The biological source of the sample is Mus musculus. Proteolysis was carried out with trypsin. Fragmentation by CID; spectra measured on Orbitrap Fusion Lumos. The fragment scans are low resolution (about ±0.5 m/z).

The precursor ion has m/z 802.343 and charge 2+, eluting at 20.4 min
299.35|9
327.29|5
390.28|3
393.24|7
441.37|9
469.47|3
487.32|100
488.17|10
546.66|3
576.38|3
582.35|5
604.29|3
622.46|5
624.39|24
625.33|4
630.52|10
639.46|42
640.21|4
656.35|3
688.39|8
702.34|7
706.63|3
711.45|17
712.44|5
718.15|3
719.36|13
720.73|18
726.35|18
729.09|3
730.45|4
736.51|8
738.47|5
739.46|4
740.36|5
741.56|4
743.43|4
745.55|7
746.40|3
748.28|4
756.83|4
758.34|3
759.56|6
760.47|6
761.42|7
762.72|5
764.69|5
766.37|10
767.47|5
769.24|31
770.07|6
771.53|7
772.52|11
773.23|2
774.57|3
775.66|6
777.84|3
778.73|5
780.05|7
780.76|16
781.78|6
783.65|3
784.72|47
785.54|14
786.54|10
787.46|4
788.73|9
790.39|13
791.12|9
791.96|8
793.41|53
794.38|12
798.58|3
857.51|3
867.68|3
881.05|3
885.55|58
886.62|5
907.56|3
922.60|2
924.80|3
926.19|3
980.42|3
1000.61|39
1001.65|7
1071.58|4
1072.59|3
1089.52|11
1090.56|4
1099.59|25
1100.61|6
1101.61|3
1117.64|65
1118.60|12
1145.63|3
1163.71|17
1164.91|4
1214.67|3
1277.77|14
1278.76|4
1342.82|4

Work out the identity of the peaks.
299.35 → a2
327.29 → b2
390.28 → y3
441.37 → b3
469.47 → y4-H2O
487.32 → y4
488.17 → y4 M+1
576.38 → a4
604.29 → b4
624.39 → y5
625.33 → y5 M+1
630.52 → y11-H2O(2+)
639.46 → y11(2+)
702.34 → b5-NH3
711.45 → y6
712.44 → y6 M+1
719.36 → b5
793.41 → precursor-H2O(2+)
798.58 → y7
885.55 → y8
886.62 → y8 M+1
980.42 → b8
1000.61 → y9
1001.65 → y9 M+1
1089.52 → a9
1099.59 → b9-H2O
1117.64 → b9
1118.60 → b9 M+1
1145.63 → y10-H2O
1163.71 → y10
1214.67 → b10
1277.77 → y11
1278.76 → y11 M+1

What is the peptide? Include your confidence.
YYNYDSSSHPQSR
How sure: 0.99